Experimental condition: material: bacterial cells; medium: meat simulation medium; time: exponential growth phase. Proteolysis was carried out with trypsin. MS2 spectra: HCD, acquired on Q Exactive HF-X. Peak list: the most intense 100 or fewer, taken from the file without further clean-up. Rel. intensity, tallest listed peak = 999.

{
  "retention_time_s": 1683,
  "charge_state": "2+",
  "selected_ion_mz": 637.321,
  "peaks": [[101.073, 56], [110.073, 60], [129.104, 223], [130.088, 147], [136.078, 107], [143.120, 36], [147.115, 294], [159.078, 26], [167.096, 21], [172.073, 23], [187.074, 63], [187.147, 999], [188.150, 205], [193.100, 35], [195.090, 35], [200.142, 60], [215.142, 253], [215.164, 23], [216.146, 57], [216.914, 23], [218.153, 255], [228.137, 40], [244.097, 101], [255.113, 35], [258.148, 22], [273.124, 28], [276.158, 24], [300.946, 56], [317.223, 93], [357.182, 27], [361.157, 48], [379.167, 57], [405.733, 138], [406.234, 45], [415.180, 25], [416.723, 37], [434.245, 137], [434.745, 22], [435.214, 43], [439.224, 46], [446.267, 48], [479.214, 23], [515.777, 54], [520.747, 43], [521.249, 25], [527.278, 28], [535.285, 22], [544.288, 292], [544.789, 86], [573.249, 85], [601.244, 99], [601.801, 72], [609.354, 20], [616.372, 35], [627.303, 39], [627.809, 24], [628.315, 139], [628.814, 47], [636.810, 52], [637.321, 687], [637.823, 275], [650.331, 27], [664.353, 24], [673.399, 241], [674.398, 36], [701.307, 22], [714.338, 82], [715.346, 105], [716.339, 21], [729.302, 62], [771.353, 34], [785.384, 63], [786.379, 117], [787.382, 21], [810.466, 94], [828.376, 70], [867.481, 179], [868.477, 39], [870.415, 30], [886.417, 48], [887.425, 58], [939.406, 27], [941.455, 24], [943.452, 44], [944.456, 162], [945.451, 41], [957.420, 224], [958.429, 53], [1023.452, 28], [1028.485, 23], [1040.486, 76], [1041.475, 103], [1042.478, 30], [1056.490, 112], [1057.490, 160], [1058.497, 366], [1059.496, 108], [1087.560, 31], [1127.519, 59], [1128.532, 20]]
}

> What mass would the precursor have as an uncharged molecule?
By the relation M = (m/z − 1.00728) × 2, M is 1272.627 Da.

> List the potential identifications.
ADGYGHGAVEVAK
How sure: 0.99
Could also be: none close

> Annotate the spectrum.
110.07 [Imm-H], 129.10 [y1-H2O], 130.09 [y1-NH3], 136.08 [Imm-Y], 147.12 [y1], 159.08 [a2], 167.10 [int(GH-CO)], 187.07 [b2], 195.09 [int(GH)], 200.14 [y2-H2O], 218.15 [y2], 228.14 [int(GAV)], 244.10 [b3], 317.22 [y3], 357.18 [int(GAVE)], 405.73 [y8 2+], 406.23 [y8 2+ iso1], 415.18 [int(GYGH)], 434.25 [y9 2+], 434.75 [y9 2+ iso1], 446.27 [y4], 479.21 [b10 2+], 515.78 [y10 2+], 535.29 [y11-H2O 2+], 544.29 [y11 2+], 544.79 [y11 2+ iso1], 573.25 [a6], 601.24 [b6], 601.80 [y12 2+], 616.37 [y6], 628.32 [precursor-H2O 2+], 628.81 [precursor-H2O 2+ iso1], 637.32 [precursor 2+], 637.82 [precursor 2+ iso1], 673.40 [y7], 674.40 [y7 iso1], 701.31 [a8], 729.30 [b8], 810.47 [y8], 828.38 [b9], 867.48 [y9], 868.48 [y9 iso1], 939.41 [b10-H2O], 957.42 [b10], 958.43 [b10 iso1], 1056.49 [b11], 1087.56 [y11], 1127.52 [b12], 1128.53 [b12 iso1]
Apparently also in the isolation window: TLNGTASSTYEK/2 at m/z 636.32, with 215.14 [b2], 276.16 [y2], 439.22 [y3], 714.34 [y6], 785.38 [y7], 943.45 [y9], 1057.49 [y10]